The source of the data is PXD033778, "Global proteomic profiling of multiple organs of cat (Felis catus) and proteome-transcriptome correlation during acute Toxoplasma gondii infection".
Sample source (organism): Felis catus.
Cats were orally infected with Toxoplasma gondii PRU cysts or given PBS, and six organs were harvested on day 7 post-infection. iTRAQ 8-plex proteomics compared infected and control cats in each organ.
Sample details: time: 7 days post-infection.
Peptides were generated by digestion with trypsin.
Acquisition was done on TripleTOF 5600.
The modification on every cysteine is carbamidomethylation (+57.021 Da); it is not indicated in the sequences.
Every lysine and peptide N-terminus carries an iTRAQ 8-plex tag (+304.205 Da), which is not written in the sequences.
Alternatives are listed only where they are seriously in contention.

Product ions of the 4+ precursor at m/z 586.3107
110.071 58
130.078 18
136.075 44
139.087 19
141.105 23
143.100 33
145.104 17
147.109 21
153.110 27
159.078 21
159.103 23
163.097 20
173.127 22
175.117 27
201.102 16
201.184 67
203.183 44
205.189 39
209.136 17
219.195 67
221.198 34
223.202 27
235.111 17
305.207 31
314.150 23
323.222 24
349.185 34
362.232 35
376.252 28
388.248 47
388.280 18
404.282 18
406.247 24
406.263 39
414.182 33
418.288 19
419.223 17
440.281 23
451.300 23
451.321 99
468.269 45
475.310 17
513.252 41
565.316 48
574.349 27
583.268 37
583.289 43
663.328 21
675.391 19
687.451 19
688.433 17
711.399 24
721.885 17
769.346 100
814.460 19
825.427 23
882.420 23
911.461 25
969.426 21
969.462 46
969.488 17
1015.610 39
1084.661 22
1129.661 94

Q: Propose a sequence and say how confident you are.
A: YKDNPFSLGESFSSR, 0.99

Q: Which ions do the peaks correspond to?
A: 769.346 y7 | 1129.661 b4 | 565.316 b4^2 | 969.462 y9 | 468.269 b1 | 136.075 immonium Y | 583.289 y5 | 1015.610 b3 | 349.185 y3 | 175.117 y1 | 882.420 y8 | 440.281 a1 | 721.885 b7-H2O^2